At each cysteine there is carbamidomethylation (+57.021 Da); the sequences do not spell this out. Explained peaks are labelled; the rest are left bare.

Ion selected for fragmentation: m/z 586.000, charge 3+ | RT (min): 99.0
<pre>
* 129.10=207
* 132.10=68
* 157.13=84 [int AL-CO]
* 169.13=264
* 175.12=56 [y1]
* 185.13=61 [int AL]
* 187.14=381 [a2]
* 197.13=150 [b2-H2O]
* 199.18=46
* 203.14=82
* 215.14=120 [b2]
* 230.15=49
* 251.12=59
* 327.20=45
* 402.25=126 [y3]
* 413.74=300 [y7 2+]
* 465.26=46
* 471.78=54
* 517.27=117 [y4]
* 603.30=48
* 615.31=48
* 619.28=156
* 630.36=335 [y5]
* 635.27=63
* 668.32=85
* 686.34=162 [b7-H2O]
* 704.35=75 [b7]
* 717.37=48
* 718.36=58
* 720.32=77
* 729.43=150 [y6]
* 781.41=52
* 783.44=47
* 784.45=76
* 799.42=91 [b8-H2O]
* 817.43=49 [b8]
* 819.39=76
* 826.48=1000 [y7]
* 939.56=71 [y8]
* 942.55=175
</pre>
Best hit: TITSTEALLPVLDQVR
Assignment confidence: 0.99
Mods: none
Elemental formula: C77H134N20O26
Theoretical neutral mass: 1754.9778 Da
Explained intensity: 63%
Bonds covered: 9 of 15
From protein: HTH-type transcriptional regulator KdgR (kdgR, P76268)
Organism: Escherichia coli
Neutral mass: 1754.978 Da

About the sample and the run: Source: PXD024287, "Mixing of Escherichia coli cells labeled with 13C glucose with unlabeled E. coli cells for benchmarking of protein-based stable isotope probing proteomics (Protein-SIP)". Organism: Escherichia coli. Conditions of this sample: strain: K-12; material: cell pellet; medium: M9 minimal medium with glucose. The protein sample was treated with trypsin for digestion. Tandem mass spectra were obtained on Q Exactive Plus by means of HCD fragmentation.